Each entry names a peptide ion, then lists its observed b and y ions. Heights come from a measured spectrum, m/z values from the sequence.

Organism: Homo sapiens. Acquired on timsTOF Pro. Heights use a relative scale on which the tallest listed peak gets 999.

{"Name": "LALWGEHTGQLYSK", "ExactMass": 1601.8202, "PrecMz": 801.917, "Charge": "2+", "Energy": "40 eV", "ions": [[234.145,785,"y2"],[298.213,690,"b3"],[397.208,936,"y3"],[484.292,571,"b4"],[510.292,71,"y4"],[541.313,389,"b5"],[670.356,285,"b6"],[695.372,999,"y6"],[796.420,698,"y7"],[807.415,531,"b7"],[908.462,254,"b8"],[933.479,460,"y8"],[1062.521,428,"y9"],[1093.542,174,"b10"],[1119.543,531,"y10"],[1206.627,214,"b11"],[1305.622,619,"y11"],[1369.690,571,"b12"]]}

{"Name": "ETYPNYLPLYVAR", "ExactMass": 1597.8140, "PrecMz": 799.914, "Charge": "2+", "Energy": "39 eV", "ions": [[345.224,105,"y3"],[394.161,61,"b3"],[508.288,147,"y4"],[605.257,110,"b5"],[621.372,147,"y5"],[718.425,999,"y6"],[768.320,107,"b6"],[831.509,340,"y7"],[994.572,125,"y8"],[1108.615,175,"y9"],[1205.668,388,"y10"],[1368.731,92,"y11"]]}

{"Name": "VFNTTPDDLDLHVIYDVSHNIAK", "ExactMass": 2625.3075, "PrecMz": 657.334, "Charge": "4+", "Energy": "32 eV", "ions": [[247.144,584,"b2"],[335.188,664,"y6^2+"],[361.187,420,"b3"],[442.235,500,"y8^2+"],[445.277,542,"y4"],[563.282,361,"b5"],[580.309,999,"y10^2+"],[582.336,191,"y5"],[629.843,420,"y11^2+"],[669.368,298,"y6"],[698.373,537,"y12^2+"],[754.915,654,"y13^2+"],[768.436,446,"y7"],[812.428,685,"y14^2+"],[868.970,516,"y15^2+"],[883.463,372,"y8"],[926.484,983,"y16^2+"],[979.481,457,"b17^2+"],[983.997,446,"y17^2+"],[1032.523,441,"y18^2+"],[1046.526,149,"y9"],[1083.047,718,"y19^2+"],[1159.611,457,"y10"],[1258.679,404,"y11"],[1395.738,324,"y12"]]}